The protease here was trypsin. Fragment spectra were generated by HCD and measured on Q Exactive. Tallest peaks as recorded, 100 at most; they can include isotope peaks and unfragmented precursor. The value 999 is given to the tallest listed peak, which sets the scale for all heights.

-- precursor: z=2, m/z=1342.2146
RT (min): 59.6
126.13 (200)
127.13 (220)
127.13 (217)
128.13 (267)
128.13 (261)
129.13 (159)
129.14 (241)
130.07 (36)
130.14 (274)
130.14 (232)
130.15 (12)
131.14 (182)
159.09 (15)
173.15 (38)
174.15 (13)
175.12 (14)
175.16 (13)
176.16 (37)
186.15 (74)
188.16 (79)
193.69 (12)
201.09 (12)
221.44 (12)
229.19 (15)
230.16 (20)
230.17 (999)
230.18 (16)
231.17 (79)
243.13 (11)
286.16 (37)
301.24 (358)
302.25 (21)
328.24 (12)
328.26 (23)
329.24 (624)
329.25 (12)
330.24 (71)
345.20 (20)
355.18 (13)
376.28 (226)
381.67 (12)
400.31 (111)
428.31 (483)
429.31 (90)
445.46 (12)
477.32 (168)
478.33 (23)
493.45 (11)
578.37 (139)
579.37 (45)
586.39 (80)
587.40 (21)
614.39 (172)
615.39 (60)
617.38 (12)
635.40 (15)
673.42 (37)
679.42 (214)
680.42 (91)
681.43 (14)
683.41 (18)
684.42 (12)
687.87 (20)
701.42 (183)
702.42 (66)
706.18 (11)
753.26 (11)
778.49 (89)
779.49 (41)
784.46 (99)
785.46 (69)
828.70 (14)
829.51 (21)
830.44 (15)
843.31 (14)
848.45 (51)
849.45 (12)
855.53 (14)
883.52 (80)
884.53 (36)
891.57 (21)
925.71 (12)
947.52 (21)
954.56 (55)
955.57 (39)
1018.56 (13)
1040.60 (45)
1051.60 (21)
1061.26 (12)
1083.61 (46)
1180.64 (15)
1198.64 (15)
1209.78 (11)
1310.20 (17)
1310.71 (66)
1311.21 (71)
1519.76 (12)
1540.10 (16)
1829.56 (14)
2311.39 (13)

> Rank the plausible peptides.
[+229.1629]-VVWSM[+15.9949]VAENLEEC[+57.0215]IVTTTK[+229.1629] (99%)

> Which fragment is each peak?
126.13 tag reporter; 127.13 tag reporter; 127.13 tag reporter; 128.13 tag reporter; 128.13 tag reporter; 129.13 tag reporter; 129.14 tag reporter; 130.14 tag reporter; 130.14 tag reporter; 130.15 tag reporter; 131.14 tag reporter; 159.09 imm W; 201.09 internal-AE; 230.17 whole tag; 231.17 whole tag M+1; 243.13 internal-LE; 286.16 internal-VW; 301.24 a1; 302.25 a1 M+1; 329.24 b1; 330.24 b1 M+1; 376.28 y1; 400.31 a2; 428.31 b2; 429.31 b2 M+1; 477.32 y2; 478.33 y2 M+1; 578.37 y3; 579.37 y3 M+1; 586.39 a3; 587.40 a3 M+1; 614.39 b3; 615.39 b3 M+1; 673.42 a4; 679.42 y4; 680.42 y4 M+1; 681.43 y4 M+2; 683.41 b4-H2O; 684.42 b4-H2O M+1; 701.42 b4; 702.42 b4 M+1; 778.49 y5; 779.49 y5 M+1; 784.46 b5-CH4SO; 785.46 b5-CH4SO M+1; 830.44 b5-H2O; 848.45 b5; 849.45 b5 M+1; 883.52 b6-CH4SO; 884.53 b6-CH4SO M+1; 891.57 y6; 947.52 b6; 954.56 b7-CH4SO; 955.57 b7-CH4SO M+1; 1018.56 b7; 1051.60 y7; 1083.61 b8-CH4SO; 1180.64 y8

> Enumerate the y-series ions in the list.
y1, y2, y3, y4, y5, y6, y7 and y8.

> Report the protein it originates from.
Titin (Ttn, A2ASS6), residues 28800 to 28818.

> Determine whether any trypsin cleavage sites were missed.
No.